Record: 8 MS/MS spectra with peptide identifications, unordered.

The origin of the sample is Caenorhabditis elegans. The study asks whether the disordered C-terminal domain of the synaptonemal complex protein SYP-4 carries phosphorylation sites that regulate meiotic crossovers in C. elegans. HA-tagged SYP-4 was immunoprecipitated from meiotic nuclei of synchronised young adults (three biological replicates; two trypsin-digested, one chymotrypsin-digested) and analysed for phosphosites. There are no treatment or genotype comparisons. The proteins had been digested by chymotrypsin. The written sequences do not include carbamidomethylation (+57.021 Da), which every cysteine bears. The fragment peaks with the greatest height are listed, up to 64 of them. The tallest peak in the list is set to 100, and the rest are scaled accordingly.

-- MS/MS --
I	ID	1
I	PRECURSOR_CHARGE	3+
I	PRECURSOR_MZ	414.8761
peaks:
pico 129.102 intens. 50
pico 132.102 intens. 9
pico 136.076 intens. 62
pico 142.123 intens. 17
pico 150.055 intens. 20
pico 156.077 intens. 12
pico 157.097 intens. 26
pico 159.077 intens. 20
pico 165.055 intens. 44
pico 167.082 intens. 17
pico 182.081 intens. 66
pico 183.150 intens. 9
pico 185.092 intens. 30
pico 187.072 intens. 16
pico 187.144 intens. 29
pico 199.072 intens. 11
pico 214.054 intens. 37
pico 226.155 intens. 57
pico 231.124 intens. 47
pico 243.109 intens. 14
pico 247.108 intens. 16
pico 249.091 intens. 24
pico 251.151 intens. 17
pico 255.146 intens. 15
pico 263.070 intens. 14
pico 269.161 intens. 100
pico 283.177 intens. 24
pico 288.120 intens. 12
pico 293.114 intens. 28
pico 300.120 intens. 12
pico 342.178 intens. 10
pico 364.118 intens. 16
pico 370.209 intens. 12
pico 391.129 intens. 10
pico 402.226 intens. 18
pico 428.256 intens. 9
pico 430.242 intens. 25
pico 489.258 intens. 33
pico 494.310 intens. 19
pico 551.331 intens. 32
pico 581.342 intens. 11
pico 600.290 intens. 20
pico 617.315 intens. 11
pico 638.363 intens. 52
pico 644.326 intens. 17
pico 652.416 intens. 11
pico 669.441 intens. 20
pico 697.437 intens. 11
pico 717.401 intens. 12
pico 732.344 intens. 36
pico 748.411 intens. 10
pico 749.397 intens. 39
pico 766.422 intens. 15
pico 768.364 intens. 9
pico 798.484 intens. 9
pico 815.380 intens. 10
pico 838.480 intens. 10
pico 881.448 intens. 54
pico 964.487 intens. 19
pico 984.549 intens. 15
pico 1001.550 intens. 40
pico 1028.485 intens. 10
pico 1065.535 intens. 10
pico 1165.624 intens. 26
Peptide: ITM[Oxidation]DQSGPKHL
How sure: near certain, 99%
Monoisotopic mass: 1241.6074 Da
Protein match: Heat shock protein hsp-6 (hsp-6, P11141)
Annotation: y_1 (132.102) | y_2 (269.161) | y_4 (494.310) | y_5 (551.331) | y_6 (638.363) | y_7 (766.422) | y_8 (881.448) | y_9 (1028.485) | y_2-H2O (251.151) | y_7-H2O (748.411) | y_7-NH3 (749.397) | y_9-CH4SO (964.487) | y_10-CH4SO (1065.535) | a_2 (187.144) | int. GPK (283.177) | int. TM[Oxidation]D (364.118) | int. SGPK (370.209) | int. M[Oxidation]DQ (391.129)

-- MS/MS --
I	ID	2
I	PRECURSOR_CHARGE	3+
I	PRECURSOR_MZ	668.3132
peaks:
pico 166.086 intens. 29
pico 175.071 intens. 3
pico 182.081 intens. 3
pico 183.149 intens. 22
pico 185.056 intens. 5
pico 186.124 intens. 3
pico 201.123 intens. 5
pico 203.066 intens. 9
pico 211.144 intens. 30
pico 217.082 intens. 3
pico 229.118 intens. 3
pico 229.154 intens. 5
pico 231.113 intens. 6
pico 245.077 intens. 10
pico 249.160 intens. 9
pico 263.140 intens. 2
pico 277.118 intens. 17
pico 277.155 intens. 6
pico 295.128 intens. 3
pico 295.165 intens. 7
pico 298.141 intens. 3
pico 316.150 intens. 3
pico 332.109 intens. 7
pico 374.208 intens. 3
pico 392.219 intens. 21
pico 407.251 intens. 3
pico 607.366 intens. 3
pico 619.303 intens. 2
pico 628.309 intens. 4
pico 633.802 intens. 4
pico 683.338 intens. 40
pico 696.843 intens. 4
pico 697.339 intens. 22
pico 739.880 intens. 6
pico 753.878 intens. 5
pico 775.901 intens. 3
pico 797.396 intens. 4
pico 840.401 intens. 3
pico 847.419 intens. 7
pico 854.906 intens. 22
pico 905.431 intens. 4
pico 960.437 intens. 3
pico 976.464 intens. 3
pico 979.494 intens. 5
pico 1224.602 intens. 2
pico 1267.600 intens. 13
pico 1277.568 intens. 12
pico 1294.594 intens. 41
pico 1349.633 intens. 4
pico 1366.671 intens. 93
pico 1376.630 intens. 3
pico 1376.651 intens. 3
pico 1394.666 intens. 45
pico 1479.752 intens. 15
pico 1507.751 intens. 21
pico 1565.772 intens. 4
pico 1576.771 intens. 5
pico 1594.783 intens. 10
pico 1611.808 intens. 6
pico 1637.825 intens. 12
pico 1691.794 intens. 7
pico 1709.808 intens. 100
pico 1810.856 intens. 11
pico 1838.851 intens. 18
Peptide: YGRAQRDEFGNVISDEF
How sure: near certain, 99%
Monoisotopic mass: 2001.9181 Da
Protein match: Mitochondrial import inner membrane translocase subunit TIM50 (scpl-4, Q22647)
Annotation: y_1 (166.086) | y_2 (295.128) | b_7 (847.419) | b_8 (976.464) | b_11 (1294.594) | b_12++ (697.339) | b_13++ (753.878) | b_14++ (797.396) | b_15++ (854.906) | y_2-H2O (277.118) | b_11-NH3 (1277.568) | b_12-NH3 (1376.630) | b_14-NH3 (1576.771) | b_15-NH3 (1691.794) | int. ISD-H2O (298.141) | int. ISD (316.150) | int. SDE (332.109)

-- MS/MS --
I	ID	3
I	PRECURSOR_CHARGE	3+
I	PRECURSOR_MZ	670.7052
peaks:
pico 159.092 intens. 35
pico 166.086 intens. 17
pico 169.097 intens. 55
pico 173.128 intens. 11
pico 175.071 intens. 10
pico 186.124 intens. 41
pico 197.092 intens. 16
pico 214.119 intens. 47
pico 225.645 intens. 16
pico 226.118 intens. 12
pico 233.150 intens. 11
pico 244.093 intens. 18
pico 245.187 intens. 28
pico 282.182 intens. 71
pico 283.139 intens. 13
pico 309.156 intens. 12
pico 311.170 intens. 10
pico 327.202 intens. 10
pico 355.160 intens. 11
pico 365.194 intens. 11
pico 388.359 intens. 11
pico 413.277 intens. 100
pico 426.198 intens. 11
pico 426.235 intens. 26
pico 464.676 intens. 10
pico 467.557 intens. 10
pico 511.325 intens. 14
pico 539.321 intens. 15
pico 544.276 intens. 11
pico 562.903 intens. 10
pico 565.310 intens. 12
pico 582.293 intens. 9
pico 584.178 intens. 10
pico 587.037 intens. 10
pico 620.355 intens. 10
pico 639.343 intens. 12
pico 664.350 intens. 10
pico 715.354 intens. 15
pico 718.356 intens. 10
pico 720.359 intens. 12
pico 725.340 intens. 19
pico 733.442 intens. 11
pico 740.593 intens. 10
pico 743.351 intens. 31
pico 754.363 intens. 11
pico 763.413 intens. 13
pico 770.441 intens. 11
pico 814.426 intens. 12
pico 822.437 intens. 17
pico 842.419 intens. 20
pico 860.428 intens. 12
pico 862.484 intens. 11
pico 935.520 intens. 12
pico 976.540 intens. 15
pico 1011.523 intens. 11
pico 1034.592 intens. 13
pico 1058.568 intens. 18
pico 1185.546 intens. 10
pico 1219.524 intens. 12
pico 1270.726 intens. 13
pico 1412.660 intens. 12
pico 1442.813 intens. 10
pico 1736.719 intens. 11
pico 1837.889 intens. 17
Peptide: VNIEGVQHVVILGSDGKVF
How sure: very likely, 90%
Monoisotopic mass: 2009.0946 Da
Protein match: Regulator of chromosome condensation (ran-3, Q18211)
Annotation: y_1 (166.086) | y_8 (822.437) | y_9 (935.520) | y_10 (1034.592) | y_12 (1270.726) | b_2 (214.119) | b_3 (327.202) | b_2-NH3 (197.092) | b_8-NH3 (860.428) | b_10-NH3 (1058.568) | a_2 (186.124) | int. VQH (365.194)

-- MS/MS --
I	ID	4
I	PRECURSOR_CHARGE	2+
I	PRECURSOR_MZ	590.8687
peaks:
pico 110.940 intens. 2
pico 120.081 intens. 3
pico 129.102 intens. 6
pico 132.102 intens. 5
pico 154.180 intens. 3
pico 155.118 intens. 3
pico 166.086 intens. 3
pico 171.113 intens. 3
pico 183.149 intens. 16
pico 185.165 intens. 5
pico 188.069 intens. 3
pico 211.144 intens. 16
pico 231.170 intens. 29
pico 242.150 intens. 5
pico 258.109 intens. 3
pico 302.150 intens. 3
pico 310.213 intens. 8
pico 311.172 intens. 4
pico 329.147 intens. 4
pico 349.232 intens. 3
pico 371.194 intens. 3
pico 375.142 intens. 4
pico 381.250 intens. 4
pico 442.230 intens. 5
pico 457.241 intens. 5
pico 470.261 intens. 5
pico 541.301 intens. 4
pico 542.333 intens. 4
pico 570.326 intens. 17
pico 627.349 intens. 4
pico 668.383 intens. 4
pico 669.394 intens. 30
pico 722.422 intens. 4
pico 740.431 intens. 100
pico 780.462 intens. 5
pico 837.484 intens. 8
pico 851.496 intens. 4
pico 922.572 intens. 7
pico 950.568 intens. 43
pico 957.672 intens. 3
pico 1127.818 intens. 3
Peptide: KAQEIVAPIVL
How sure: near certain, 99%
Monoisotopic mass: 1179.7227 Da
Protein match: ANK_REP_REGION domain-containing protein (CELE_T07C4.3, A0A8S4SL88)
Annotation: y_1 (132.102) | y_2 (231.170) | b_4 (457.241) | b_5 (570.326) | b_6 (669.394) | b_7 (740.431) | b_8 (837.484) | b_9 (950.568) | b_3-NH3 (311.172) | b_7-H2O (722.422) | a_5 (542.333) | a_9 (922.572) | int. VA (171.113) | int. PI-CO (183.149) | int. PI (211.144) | int. QE (258.109) | int. PIV (310.213) | int. AQE (329.147) | int. QEI (371.194) | int. IVAP (381.250) | int. AQEI (442.230) | int. QEIV (470.261)

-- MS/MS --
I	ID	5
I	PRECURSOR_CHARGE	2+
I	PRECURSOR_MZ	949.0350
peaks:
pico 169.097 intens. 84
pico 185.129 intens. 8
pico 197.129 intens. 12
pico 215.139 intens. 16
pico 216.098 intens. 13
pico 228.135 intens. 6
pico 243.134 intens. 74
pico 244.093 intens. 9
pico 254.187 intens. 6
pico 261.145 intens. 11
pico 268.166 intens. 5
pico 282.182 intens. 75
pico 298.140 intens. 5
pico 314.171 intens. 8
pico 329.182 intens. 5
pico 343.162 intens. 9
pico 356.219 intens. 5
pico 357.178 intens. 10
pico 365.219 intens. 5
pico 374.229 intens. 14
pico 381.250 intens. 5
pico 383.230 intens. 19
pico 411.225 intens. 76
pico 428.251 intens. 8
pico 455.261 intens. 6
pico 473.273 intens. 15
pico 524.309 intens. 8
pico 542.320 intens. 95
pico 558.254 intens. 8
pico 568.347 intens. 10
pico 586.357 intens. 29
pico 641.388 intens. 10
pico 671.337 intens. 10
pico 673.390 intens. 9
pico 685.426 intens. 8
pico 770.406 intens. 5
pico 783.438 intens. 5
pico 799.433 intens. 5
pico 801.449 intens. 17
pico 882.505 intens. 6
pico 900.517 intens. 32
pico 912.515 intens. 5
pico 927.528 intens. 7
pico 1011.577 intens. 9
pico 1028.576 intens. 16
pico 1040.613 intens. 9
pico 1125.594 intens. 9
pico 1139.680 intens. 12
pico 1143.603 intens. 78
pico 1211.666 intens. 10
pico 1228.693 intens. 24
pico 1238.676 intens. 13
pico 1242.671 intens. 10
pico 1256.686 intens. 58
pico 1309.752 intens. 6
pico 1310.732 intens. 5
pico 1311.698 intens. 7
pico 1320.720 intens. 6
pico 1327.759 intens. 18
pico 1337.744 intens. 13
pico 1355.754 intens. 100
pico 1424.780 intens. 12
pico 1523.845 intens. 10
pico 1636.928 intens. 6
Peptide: SEKKISQVQDIVPALEL
How sure: near certain, 99%
Monoisotopic mass: 1896.0568 Da
Annotation: y_2 (261.145) | y_3 (374.229) | y_5 (542.320) | y_6 (641.388) | b_4 (473.273) | b_5 (586.357) | b_6 (673.390) | b_7 (801.449) | b_8 (900.517) | b_9 (1028.576) | b_10 (1143.603) | b_11 (1256.686) | b_12 (1355.754) | b_14 (1523.845) | b_15 (1636.928) | y_2-H2O (243.134) | y_3-H2O (356.219) | y_5-H2O (524.309) | b_4-H2O (455.261) | b_5-H2O (568.347) | b_7-H2O (783.438) | b_8-H2O (882.505) | b_10-H2O (1125.594) | b_11-H2O (1238.676) | b_12-H2O (1337.744) | a_11 (1228.693) | a_12 (1327.759) | int. PA (169.097) | int. AL (185.129) | int. VP (197.129) | int. SQ (216.098) | int. QV (228.135) | int. QD (244.093) | int. VPA (268.166) | int. PAL (282.182) | int. ALE (314.171) | int. ISQ (329.182) | int. VQD (343.162) | int. QDI (357.178) | int. IVPA (381.250) | int. PALE (411.225) | int. ISQV (428.251)

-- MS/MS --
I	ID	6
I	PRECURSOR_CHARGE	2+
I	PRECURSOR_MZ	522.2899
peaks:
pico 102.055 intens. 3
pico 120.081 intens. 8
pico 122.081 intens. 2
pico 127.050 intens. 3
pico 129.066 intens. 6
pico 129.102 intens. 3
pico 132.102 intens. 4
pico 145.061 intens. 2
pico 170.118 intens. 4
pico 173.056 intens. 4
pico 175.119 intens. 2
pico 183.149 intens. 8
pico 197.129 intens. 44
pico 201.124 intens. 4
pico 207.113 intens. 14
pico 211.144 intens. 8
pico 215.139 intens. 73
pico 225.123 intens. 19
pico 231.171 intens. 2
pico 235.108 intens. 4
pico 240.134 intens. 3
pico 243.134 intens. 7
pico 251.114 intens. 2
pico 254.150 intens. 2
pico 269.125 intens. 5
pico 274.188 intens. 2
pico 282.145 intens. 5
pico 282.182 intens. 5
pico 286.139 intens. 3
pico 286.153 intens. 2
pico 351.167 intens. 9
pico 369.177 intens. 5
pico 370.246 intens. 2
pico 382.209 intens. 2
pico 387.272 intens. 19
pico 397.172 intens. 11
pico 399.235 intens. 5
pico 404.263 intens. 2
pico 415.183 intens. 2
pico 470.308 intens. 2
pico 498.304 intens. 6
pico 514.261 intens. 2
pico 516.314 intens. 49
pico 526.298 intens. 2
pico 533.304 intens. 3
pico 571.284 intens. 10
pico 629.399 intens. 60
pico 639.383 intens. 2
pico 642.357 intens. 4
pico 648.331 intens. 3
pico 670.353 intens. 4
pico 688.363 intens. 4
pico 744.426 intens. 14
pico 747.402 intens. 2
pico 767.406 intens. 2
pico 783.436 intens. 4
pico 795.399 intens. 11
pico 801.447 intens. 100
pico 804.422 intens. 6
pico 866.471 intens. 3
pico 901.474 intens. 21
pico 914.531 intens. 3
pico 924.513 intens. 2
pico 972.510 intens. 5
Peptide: EIGDIERVL
How sure: near certain, 99%
Monoisotopic mass: 1042.5659 Da
Protein match: Vitellogenin-6 (vit-6, P18948)
Annotation: y_1 (132.102) | y_2 (231.171) | y_3 (387.272) | y_4 (516.314) | y_5 (629.399) | y_6 (744.426) | y_7 (801.447) | y_8 (914.531) | b_2 (243.134) | b_4 (415.183) | y_3-NH3 (370.246) | y_4-H2O (498.304) | y_7-H2O (783.436) | b_2-H2O (225.123) | b_3-H2O (282.145) | b_4-H2O (397.172) | b_7-H2O (795.399) | a_1 (102.055) | a_2 (215.139) | int. GD-CO (145.061) | int. GD (173.056) | int. IGD (286.139) | int. ER (286.153) | int. IER (399.235) | int. DIER (514.261)

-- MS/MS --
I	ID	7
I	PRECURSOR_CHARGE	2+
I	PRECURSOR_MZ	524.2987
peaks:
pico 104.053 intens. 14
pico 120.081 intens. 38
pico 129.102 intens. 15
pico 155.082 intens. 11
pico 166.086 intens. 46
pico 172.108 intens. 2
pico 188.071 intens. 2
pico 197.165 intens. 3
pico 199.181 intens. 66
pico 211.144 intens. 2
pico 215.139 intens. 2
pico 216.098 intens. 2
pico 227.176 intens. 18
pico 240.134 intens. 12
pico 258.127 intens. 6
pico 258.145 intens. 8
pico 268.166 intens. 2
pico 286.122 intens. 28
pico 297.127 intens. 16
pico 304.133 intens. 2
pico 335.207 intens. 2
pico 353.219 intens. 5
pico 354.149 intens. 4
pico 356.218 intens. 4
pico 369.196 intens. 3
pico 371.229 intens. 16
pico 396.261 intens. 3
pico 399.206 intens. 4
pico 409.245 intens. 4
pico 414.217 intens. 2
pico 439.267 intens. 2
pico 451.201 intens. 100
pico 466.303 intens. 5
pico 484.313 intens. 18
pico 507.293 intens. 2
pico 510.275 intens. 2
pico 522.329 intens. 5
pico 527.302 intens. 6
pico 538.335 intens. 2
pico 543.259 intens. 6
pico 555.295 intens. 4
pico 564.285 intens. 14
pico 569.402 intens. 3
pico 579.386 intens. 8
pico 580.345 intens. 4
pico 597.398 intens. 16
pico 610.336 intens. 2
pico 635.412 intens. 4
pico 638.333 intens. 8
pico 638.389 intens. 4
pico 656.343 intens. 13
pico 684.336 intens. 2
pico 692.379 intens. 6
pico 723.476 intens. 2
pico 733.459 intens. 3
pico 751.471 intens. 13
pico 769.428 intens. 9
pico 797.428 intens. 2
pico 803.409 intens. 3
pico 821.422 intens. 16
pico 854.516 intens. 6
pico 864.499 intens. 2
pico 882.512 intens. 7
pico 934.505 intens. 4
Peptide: LLEKLPGMF
How sure: near certain, 99%
Monoisotopic mass: 1046.5834 Da
Protein match: T-complex protein 1 subunit beta (cct-2, P47207)
Annotation: y_1 (166.086) | y_2 (297.127) | y_3 (354.149) | y_4 (451.201) | y_5 (564.285) | y_6 (692.379) | y_7 (821.422) | y_8 (934.505) | b_2 (227.176) | b_3 (356.218) | b_4 (484.313) | b_5 (597.398) | b_7 (751.471) | b_8 (882.512) | y_7-H2O (803.409) | b_4-H2O (466.303) | b_5-H2O (579.386) | b_7-H2O (733.459) | b_8-H2O (864.499) | a_2 (199.181) | a_5 (569.402) | a_7 (723.476) | a_8 (854.516) | int. PG (155.082) | int. LP (211.144) | int. EK-H2O (240.134) | int. EK (258.145) | int. LPG (268.166) | int. PGM (286.122) | int. LEK-H2O (353.219) | int. LEK (371.229) | int. KLPG (396.261) | int. LPGM (399.206) | imm M (104.053) | imm F (120.081)

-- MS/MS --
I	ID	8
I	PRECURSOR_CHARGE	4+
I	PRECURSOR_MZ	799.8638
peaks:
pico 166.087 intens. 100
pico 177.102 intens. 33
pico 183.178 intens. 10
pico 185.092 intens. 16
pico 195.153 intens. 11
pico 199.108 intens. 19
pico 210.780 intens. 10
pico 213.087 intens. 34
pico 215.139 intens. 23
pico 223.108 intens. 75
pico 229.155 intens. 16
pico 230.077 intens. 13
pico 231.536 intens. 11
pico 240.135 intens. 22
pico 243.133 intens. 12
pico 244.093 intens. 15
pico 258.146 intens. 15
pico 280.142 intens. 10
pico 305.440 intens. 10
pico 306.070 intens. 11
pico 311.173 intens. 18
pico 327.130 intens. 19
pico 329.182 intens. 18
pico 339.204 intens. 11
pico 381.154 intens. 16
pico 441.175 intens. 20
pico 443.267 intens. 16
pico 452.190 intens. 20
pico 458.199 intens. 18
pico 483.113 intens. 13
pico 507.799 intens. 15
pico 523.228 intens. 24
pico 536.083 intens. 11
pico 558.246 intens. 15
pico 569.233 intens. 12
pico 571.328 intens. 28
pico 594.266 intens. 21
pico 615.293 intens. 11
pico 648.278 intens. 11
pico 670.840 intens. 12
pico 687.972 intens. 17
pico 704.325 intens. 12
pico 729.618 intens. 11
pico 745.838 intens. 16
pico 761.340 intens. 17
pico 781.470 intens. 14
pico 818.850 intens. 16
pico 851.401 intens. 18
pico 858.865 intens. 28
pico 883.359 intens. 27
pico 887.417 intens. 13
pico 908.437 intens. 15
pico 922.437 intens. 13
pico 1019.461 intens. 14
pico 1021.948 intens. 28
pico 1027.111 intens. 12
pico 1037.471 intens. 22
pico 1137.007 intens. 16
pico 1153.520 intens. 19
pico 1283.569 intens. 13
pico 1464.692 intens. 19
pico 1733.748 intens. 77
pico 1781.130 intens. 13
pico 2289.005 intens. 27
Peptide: PDNNQQADEKAAAHQDPETVEKELEDAGF
How sure: very likely, 90%
Monoisotopic mass: 3195.4229 Da
Protein match: Major facilitator superfamily (MFS) profile domain-containing protein (mct-3, Q93896)
Annotation: y_1 (166.087) | y_2 (223.108) | y_8 (908.437) | y_9 (1037.471) | b_2 (213.087) | b_3 (327.130) | b_4 (441.175) | b_5 (569.233) | b_8 (883.359) | b_14++ (745.838) | b_16 (1733.748) | b_21 (2289.005) | y_9-H2O (1019.461) | b_16-NH3++ (858.865) | b_19-H2O++ (1021.948) | a_2 (185.092) | int. EL-CO (215.139) | int. DN (230.077) | int. EK-H2O (240.135) | int. EL (243.133) | int. QD (244.093) | int. EK (258.146) | int. AAH (280.142) | int. EKA-H2O (311.173) | int. EKA (329.182) | int. HQD (381.154) | int. AHQD (452.190)